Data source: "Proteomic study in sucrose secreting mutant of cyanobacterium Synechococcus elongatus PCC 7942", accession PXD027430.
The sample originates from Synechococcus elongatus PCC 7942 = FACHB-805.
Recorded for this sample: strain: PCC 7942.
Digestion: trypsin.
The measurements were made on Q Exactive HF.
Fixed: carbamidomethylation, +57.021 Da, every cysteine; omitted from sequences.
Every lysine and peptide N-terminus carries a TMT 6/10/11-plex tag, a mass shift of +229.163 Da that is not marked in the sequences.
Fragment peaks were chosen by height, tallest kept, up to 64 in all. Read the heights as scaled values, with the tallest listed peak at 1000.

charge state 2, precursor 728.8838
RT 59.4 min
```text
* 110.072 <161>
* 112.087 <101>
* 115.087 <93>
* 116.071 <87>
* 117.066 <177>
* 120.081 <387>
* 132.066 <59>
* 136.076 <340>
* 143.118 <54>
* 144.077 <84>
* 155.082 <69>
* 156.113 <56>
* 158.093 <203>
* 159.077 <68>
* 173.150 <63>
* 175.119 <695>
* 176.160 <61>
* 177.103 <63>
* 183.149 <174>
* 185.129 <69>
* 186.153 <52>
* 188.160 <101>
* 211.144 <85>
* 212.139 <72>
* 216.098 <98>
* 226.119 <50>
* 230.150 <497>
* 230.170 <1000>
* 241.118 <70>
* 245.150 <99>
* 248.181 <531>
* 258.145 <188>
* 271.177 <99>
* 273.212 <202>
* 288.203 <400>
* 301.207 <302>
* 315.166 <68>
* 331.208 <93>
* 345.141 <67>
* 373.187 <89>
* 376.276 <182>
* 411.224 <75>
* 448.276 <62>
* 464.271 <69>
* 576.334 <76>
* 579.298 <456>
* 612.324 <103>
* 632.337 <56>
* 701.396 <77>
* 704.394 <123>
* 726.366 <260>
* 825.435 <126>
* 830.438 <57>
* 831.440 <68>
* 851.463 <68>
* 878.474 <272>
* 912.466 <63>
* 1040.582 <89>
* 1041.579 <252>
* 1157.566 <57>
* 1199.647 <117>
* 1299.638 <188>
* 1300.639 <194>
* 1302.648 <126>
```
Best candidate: AYDFVSQELR, probability 99%
Elemental formula: C63[13C]4H102N15[15N]O20; Monoisotopic mass: 1455.7561 Da; Error: -2.1 ppm; Intensity explained: 49%; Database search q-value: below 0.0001; Neutral mass: 1455.753 Da; Order not shown by the fragments: Q7-E8
Labelled peaks: {"112.087": "imm. R-NH3", "120.081": "imm. F", "136.076": "imm. Y", "158.093": "y1-NH3", "175.119": "y1", "230.170": "cleaved tag", "271.177": "y2-NH3", "273.212": "a1", "288.203": "y2", "301.207": "b1", "315.166": "internal VSQ", "345.141": "internal SQE", "464.271": "b2", "579.298": "b3", "632.337": "y5", "726.366": "b4", "825.435": "b5", "878.474": "y7", "912.466": "b6"}